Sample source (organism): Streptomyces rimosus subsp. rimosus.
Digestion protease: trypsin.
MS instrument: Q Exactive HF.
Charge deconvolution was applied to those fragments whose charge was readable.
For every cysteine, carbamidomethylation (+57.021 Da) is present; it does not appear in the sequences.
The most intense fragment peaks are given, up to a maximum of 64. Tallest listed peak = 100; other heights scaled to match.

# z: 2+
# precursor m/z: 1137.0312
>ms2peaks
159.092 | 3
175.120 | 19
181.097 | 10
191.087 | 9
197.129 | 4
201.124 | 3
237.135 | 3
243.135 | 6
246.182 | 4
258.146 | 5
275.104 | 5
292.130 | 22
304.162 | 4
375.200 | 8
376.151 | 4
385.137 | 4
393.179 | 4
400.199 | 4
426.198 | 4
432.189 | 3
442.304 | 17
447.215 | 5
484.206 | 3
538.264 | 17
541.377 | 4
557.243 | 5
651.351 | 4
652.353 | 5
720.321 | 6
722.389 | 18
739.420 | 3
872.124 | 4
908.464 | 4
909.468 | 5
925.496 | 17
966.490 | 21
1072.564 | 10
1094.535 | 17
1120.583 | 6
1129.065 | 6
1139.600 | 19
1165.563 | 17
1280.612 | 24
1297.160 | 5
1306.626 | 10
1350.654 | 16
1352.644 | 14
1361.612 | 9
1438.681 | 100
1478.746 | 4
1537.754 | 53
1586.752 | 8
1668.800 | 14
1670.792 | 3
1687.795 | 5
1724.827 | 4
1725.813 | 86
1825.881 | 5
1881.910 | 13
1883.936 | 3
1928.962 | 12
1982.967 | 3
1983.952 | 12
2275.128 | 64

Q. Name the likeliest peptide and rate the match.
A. YQTGVGMVSANAEGWALYAER - almost certain, 99%

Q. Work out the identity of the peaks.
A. 159.092 -> imm. W; 175.120 -> y1; 258.146 -> internal TGV; 275.104 -> b2-NH3; 292.130 -> b2; 304.162 -> y2; 375.200 -> y3; 376.151 -> b3-NH3; 393.179 -> b3; 432.189 -> b4-H2O; 538.264 -> y4; 651.351 -> y5; 722.389 -> y6; 908.464 -> y7; 909.468 -> y7 isotope; 1094.535 -> y9; 1165.563 -> y10; 1350.654 -> y12; 1724.827 -> y16